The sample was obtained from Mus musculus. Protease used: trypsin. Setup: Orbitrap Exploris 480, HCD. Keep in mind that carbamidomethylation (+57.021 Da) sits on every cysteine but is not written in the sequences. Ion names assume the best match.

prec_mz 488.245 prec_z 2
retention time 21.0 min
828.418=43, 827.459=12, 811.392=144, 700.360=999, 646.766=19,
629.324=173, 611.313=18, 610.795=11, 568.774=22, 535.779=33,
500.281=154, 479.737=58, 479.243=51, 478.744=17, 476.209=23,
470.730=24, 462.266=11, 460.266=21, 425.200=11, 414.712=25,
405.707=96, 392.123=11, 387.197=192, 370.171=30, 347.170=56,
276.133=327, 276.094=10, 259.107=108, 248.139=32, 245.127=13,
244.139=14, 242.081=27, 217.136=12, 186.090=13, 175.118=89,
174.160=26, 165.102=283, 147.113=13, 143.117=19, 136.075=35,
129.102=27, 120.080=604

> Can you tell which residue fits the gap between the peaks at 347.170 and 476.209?
That is a gap of 129.039, so it matches glutamate (E) (residue mass 129.043).

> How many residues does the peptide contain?
8 residues in total.

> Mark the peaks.
y1 = 175.118, y3 = 387.197, y4 = 500.281, y5 = 629.324, y6 = 700.360, y7 = 828.418, y7^2+ = 414.712, b2 = 276.133, b3 = 347.170, b4 = 476.209, y3-NH3 = 370.171, y5-H2O = 611.313, y7-NH3 = 811.392, y7-H2O^2+ = 405.707, b2-NH3 = 259.107, a2 = 248.139, p-H2O^2+ = 479.243, p-NH3^2+ = 479.737, Imm-F = 120.080

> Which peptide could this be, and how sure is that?
FQAEIPDR
Est. probability: 0.90

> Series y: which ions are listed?
y1, y3, y4, y5, y6 and y7.

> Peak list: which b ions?
b2, b3 and b4.